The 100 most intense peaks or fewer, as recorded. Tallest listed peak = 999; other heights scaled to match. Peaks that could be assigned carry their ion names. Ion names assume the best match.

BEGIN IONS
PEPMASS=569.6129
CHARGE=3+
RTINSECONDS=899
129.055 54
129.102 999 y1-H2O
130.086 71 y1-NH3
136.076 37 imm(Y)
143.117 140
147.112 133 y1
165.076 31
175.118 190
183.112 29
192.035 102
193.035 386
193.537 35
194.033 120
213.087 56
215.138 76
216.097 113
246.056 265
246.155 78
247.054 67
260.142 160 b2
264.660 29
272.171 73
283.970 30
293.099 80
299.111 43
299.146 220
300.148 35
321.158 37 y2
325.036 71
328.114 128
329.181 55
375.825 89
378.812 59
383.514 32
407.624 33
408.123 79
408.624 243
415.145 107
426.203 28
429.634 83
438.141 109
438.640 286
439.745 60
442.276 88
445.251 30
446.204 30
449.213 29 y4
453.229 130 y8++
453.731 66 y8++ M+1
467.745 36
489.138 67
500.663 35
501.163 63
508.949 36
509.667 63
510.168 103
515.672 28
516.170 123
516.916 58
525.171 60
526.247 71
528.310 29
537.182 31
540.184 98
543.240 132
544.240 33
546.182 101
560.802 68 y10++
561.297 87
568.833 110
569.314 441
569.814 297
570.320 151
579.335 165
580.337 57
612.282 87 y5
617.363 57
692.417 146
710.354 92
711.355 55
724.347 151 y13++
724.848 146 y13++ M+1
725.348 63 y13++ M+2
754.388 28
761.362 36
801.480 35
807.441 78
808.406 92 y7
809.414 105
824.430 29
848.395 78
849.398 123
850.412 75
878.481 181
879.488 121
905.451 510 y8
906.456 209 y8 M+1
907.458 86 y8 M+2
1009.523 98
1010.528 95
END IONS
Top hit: MKPDDSKPPVYGAC[+71.0371]K (99%)
Modified residues: propionamide on C14; Molecular formula: C74H119N19O23S2; Error: +0.1 ppm; Backbone bonds with an ion: 8 of 14; Taxon: Homo sapiens; Neutral mass: 1705.817 Da

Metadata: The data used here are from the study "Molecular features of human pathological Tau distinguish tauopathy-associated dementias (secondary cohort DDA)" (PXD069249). Sample organism: Homo sapiens. Conditions of this sample: material: brain tissue, Brodmann area 39; extract: sarkosyl-insoluble fraction; clinical group: Pick's disease. The protease used was trypsin. Instrument: Q Exactive HF; fragmentation: HCD.